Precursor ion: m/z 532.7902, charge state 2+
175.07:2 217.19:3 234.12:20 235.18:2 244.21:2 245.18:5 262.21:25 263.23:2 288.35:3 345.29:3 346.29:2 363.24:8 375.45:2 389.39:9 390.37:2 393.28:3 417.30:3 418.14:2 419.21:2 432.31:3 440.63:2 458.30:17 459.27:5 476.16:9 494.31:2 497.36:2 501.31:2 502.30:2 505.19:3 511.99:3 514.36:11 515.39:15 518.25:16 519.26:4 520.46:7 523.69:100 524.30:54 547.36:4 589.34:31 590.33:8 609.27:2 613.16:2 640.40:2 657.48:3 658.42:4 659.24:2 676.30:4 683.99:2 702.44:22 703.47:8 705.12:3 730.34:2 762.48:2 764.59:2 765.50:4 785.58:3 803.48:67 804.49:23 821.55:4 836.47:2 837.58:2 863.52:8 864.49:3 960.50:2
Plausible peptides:
1) NFTLAETIR (99%)
Chemical formula: C47H77N13O15; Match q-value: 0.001; Order not shown by the fragments: N1-F2
Explained peaks:
175.07 2 y1
217.19 3 ?
234.12 20 a2
235.18 2 ?
244.21 2 ?
245.18 5 b2-NH3
262.21 25 b2
263.23 2 ?
288.35 3 y2
345.29 3 b3-H2O
346.29 2 ?
363.24 8 b3
375.45 2 ?
389.39 9 y3
390.37 2 y3 13C
393.28 3 ?
417.30 3 ?
418.14 2 ?
419.21 2 ?
432.31 3 ?
440.63 2 ?
458.30 17 b4-H2O
459.27 5 ?
476.16 9 b4
494.31 2 ?
497.36 2 ?
501.31 2 y4-NH3
502.30 2 ?
505.19 3 ?
511.99 3 ?
514.36 11 ?
515.39 15 ?
518.25 16 y4
519.26 4 y4 13C
520.46 7 ?
523.69 100 p-H2O^2
524.30 54 ?
547.36 4 b5
589.34 31 y5
590.33 8 y5 13C
609.27 2 ?
613.16 2 ?
640.40 2 ?
657.48 3 ?
658.42 4 b6-H2O
659.24 2 ?
676.30 4 b6
683.99 2 ?
702.44 22 y6
703.47 8 y6 13C
705.12 3 ?
730.34 2 ?
762.48 2 ?
764.59 2 ?
765.50 4 ?
785.58 3 y7-H2O
803.48 67 y7
804.49 23 y7 13C
821.55 4 ?
836.47 2 ?
837.58 2 ?
863.52 8 ?
864.49 3 ?
960.50 2 ?

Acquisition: The study covers Bathymodiolus thermophilus and Bathymodiolus azoricus. The proteins were cleaved with trypsin. Fragment tolerance: 0.5 m/z.